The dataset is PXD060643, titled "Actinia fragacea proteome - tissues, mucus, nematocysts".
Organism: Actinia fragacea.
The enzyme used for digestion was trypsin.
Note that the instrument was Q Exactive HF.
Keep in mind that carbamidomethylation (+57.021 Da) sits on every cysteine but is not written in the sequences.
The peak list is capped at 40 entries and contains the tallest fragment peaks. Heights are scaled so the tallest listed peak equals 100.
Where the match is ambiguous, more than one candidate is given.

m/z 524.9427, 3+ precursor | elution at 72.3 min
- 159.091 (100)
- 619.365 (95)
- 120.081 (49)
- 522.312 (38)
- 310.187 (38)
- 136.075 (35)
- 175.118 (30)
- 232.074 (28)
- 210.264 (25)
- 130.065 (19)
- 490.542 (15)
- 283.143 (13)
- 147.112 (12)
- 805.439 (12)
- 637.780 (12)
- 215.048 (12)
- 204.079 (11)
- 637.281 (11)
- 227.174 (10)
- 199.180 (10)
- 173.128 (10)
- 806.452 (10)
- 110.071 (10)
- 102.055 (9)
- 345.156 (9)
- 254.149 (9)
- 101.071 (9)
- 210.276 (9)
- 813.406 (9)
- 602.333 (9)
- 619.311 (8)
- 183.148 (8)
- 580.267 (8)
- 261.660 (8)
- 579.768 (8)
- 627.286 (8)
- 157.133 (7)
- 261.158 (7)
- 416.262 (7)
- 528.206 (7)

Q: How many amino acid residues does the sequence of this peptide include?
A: Its length is 12 residues.

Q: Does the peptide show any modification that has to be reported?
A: No reportable modification.

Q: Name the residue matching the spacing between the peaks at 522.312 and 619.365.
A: A residue mass of 97.053, that of proline (P), matches the observed gap of 97.053.

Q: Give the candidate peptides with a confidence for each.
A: ACLLFYWPPLHR (0.99)

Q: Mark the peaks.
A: 110.071 = immonium H | 120.081 = immonium F | 136.075 = immonium Y | 159.091 = immonium W | 175.118 = y1 | 199.180 = internal LL-CO | 204.079 = a2 | 227.174 = internal LL | 232.074 = b2 | 261.158 = internal LF | 261.660 = y4^2 | 310.187 = y5^2 | 345.156 = b3 | 522.312 = y4 | 602.333 = y5-NH3 | 619.365 = y5 | 805.439 = y6

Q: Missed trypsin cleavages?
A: There are none.

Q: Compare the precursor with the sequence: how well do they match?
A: Since the calculated m/z is 524.9430, the error works out to -0.5 ppm.

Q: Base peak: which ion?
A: Peak at m/z 159.091, assigned immonium W: the immonium ion of tryptophan.

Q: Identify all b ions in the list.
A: b2 and b3.